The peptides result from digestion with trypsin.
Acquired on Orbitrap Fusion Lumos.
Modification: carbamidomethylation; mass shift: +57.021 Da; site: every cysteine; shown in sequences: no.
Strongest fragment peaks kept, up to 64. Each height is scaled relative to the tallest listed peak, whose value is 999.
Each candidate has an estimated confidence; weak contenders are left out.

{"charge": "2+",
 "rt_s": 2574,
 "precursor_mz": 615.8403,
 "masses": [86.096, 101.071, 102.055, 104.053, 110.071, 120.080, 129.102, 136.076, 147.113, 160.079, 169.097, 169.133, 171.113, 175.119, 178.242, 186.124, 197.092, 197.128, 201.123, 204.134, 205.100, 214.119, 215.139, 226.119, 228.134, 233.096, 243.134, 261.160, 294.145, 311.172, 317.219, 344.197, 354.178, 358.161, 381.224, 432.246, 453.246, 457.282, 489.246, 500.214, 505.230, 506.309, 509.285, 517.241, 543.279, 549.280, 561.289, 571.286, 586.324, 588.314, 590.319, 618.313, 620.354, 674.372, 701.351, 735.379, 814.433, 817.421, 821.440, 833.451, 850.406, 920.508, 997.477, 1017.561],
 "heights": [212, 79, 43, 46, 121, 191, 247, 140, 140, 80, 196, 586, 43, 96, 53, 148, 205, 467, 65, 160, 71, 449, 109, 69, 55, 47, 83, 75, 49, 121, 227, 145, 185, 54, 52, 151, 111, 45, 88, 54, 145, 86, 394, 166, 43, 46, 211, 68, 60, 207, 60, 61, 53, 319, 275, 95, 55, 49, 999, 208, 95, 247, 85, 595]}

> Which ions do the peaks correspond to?
147.113 y1 +K, 204.134 y2 +G, 317.219 y3 +I, 432.246 y4 +D, 561.289 y5 +E, 674.372 y6 +L, 821.440 y7 +F, 920.508 y8 +V, 1017.561 y9 +P, 509.285 y9²⁺, 214.119 b2 +VN, 311.172 b3 +P, 129.102 y1-H2O, 543.279 y5-H2O, 197.092 b2-NH3, 294.145 b3-NH3, 186.124 a2, 169.133 internal PV-CO, 171.113 internal IG, 197.128 internal PV, 215.139 internal LE-CO, 243.134 internal LE, 261.160 internal FL, 344.197 internal PVF, 358.161 internal LED, 457.282 internal PVFL, 505.230 internal FLED, 586.324 internal PVFLE, 701.351 internal PVFLED, 86.096 immonium L/I, 102.055 immonium E, 120.080 immonium F

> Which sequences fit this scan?
VNPVFLEDIGK
Probability: 99%

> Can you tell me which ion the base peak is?
The peak at m/z 821.440 is y7: the last 7 residues (FLEDIGK), charge 1+.

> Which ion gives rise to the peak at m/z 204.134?
You are looking at y2 at m/z 204.134, which corresponds to the last 2 residues (GK), charge 1+.

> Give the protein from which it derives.
TetR family transcriptional regulator (CTM53_11060, A0AAJ3RPA5), residues 101 to 111.

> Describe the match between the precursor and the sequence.
With a calculated m/z of 615.8401, the error comes to +0.4 ppm.